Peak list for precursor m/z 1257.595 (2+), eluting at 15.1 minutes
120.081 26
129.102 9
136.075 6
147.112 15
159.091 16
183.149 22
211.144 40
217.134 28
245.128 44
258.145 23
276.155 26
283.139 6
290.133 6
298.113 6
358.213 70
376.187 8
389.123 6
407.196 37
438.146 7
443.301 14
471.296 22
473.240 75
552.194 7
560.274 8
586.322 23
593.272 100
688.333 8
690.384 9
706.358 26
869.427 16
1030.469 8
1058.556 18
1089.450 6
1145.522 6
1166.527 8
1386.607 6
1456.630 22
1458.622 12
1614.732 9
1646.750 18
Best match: LPFLDSQTGVAQNNC[+57.0215]YIWMEK
Probability correct: 0.99
Chemical formula: C112H168N28O34S2; Share of listed intensity explained: 87%; Bonds covered: 11 of 20; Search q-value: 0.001; Measured neutral mass: 2513.175 Da; Residues the ladder does not order: L1-P2, S6-V10, A11-C15
Ions assigned:
- 120.081: Imm-F
- 129.102: y1-H2O+
- 136.075: Imm-Y
- 147.112: y1+
- 159.091: Imm-W
- 183.149: a2+
- 211.144: b2+
- 217.134: int. PF-CO
- 245.128: int. PF
- 258.145: y2-H2O+
- 276.155: y2+
- 358.213: b3+
- 376.187: int. FLD
- 389.123: int. NNC[+57.0215]
- 407.196: y3+
- 438.146: int. NC[+57.0215]Y
- 443.301: a4+
- 471.296: b4+
- 473.240: int. PFLD
- 560.274: int. PFLDS
- 586.322: b5+
- 593.272: y4+
- 688.333: int. PFLDSQ
- 706.358: y5+
- 869.427: y6+
- 1058.556: b10+
- 1456.630: y11+

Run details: Protease for the digest: trypsin. The instrument in this experiment was Orbitrap Fusion Lumos.